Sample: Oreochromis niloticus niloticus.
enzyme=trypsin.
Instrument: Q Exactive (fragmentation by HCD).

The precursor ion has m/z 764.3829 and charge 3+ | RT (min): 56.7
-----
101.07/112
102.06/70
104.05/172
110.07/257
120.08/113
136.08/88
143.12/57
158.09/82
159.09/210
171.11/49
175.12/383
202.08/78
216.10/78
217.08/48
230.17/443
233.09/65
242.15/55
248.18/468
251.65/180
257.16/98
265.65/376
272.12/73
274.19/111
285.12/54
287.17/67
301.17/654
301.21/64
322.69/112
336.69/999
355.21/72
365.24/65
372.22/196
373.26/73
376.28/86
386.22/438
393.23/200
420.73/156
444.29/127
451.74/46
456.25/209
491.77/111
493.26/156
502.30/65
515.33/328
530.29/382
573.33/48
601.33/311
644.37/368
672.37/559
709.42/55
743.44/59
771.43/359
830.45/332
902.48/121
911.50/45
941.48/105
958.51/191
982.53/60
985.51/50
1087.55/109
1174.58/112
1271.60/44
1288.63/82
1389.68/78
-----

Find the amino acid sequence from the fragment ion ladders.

The neutral mass of the precursor (m/z 764.3829, 3+) is 2290.127 Da.

y series | from C-terminus | start H2O + H+ (19.018):
y1 175.12: +156.10 = R
y2 274.19: +99.07 = V
y3 373.26: +99.07 = V
y4 444.29: +71.03 = A
y5 515.33: +71.04 = A
y6 644.37: +129.04 = E
y7 830.45: +186.08 = W
y8 958.51: +128.06 = Q
y9 1087.55: +129.04 = E
y10 1174.58: +87.03 = S
y11 1288.63: +114.05 = N
y12 1389.68: +101.05 = T
Difference between MH+ and the last y ion: 901.45 = an unassigned stretch

The b series goes from the N-terminus, and its starting value is a proton (1.007):
b1 393.23: +392.22 = Y with the terminal +229.16
b2 530.29: +137.06 = H
b3 601.33: +71.04 = A
b4 672.37: +71.04 = A
b5 771.43: +99.06 = V
b6 902.48: +131.05 = M

The peptide matched here is [TMT6plex]-YHAAVMTNSEQWEAAVVR; its mass is calculated as 2290.137 Da.

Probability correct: 0.99
What each peak is: 175.12 [y1] | 274.19 [y2] | 373.26 [y3] | 444.29 [y4] | 515.33 [y5] | 644.37 [y6] | 322.69 [y6^2] | 830.45 [y7] | 958.51 [y8] | 1087.55 [y9] | 1174.58 [y10] | 1288.63 [y11] | 1389.68 [y12] | 393.23 [b1] | 530.29 [b2] | 265.65 [b2^2] | 601.33 [b3] | 301.17 [b3^2] | 672.37 [b4] | 336.69 [b4^2] | 771.43 [b5] | 386.22 [b5^2] | 902.48 [b6] | 451.74 [b6^2] | 158.09 [y1-NH3] | 257.16 [y2-NH3] | 941.48 [y8-NH3] | 1271.60 [y11-NH3] | 985.51 [b7-H2O] | 493.26 [b7-H2O^2] | 365.24 [a1] | 502.30 [a2] | 573.33 [a3] | 743.44 [a5] | 143.12 [AV-CO internal] | 171.11 [AV internal] | 202.08 [NS internal] | 216.10 [TN internal] | 217.08 [SE internal] | 233.09 [MT internal] | 242.15 [AAV internal] | 272.12 [EAA internal] | 101.07 [imm Q] | 102.06 [imm E] | 104.05 [imm M] | 110.07 [imm H] | 136.08 [imm Y] | 159.09 [imm W] | 230.17 [cleaved tag]